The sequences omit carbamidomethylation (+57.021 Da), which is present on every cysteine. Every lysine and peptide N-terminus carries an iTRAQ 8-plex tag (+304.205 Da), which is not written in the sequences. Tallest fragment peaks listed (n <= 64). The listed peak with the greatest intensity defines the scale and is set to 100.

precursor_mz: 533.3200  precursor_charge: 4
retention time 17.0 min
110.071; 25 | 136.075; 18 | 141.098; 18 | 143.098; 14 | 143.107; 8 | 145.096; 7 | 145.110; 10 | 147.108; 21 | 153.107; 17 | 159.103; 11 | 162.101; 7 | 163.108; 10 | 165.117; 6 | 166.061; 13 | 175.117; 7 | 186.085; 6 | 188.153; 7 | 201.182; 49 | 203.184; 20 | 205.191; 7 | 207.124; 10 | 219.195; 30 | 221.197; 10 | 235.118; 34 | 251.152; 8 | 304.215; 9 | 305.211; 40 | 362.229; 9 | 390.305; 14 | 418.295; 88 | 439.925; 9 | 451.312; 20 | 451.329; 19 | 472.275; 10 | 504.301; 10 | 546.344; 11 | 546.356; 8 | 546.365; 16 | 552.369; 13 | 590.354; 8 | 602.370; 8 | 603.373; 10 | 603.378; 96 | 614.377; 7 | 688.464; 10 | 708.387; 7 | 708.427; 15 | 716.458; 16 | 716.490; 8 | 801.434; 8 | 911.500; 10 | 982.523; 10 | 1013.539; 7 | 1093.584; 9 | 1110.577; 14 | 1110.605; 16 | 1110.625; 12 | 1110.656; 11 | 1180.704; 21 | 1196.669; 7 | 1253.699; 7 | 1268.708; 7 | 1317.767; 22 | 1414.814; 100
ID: IQGIPHLRPAEYK - very strong, 99%
Modifications: only the fixed ones | Theoretical neutral mass: 2129.2571 Da | Precursor mass error: -2.9 ppm | Explained intensity: 53% | Backbone bonds with an ion: 9 of 12 | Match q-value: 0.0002 | Stretches of unproven order: L7-R8, P9-E11
Annotated peaks: imm. H (110.071) | imm. Y (136.075) | int(PH-CO) (207.124) | int(PH) (235.118) | int(HL) (251.152) | whole tag (305.211) | a1 (390.305) | b1 (418.295) | y8+++ (439.925) | y1 (451.312) | y9+++ (472.275) | int(PHLR) (504.301) | b2 (546.356) | b3 (603.378) | y2 (614.377) | a4 (688.464) | b4 (716.458) | y5 (911.500) | y7 (1180.704) | y8 (1317.767) | y9 (1414.814)

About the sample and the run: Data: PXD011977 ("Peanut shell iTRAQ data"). Species sampled: Arachis hypogaea. The sample: run type: fraction series; material: shell; extract: high-pH reversed-phase peptide fraction; itraq channels: mixed treatment conditions. For digestion, trypsin was used. Acquired on TripleTOF 5600.